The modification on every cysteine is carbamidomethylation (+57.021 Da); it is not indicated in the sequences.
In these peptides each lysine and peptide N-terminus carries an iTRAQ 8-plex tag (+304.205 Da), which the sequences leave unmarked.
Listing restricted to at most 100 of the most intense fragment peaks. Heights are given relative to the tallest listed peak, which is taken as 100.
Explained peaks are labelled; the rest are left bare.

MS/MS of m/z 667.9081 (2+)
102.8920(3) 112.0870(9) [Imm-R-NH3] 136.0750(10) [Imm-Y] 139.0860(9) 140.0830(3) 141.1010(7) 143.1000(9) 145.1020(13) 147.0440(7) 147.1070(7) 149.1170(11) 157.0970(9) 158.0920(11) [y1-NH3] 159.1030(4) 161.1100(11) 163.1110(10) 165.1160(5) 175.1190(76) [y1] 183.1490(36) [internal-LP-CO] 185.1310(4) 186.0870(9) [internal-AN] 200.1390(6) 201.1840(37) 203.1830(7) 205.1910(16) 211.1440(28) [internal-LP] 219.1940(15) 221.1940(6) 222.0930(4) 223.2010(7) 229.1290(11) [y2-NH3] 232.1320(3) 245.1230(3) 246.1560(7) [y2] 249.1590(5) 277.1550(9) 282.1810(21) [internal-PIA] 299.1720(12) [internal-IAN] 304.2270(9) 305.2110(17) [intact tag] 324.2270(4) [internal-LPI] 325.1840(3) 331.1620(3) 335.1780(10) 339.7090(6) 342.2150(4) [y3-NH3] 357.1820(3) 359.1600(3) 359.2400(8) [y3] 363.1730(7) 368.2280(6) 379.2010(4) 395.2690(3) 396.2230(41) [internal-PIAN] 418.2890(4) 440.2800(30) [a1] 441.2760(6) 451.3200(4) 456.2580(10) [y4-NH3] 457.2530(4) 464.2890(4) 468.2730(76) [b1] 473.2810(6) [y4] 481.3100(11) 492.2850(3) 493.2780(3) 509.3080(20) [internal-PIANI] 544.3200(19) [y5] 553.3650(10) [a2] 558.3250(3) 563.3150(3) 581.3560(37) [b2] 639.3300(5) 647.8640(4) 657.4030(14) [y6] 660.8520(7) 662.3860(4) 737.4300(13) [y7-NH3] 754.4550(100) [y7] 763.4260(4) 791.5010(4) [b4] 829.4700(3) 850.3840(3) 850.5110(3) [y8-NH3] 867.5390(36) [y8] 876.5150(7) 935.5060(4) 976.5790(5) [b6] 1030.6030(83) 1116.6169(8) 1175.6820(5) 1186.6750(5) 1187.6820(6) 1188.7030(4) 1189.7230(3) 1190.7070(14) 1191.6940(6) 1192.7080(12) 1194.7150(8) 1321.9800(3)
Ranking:
#1 YLPIANIAR - 0.99
Modified residues: only the fixed ones
Chemical formula: C55[13C]7H103N16[15N]O15
Calculated monoisotopic mass: 1333.8025 Da
Error: -0.6 ppm
Share of listed intensity explained: 56%
Bonds covered: 8 of 8
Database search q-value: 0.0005
Protein match: Transcription factor CBF/NF-Y/archaeal histone domain-containing protein (PTTT1_LOCUS5894, A0A8J9TEE5)
Organism: Phaeodactylum tricornutum
Observed mass: 1333.802 Da

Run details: The sample derives from Phaeodactylum tricornutum. Peptides were produced with trypsin as the protease. Mass spectrometer used: LTQ Orbitrap Velos.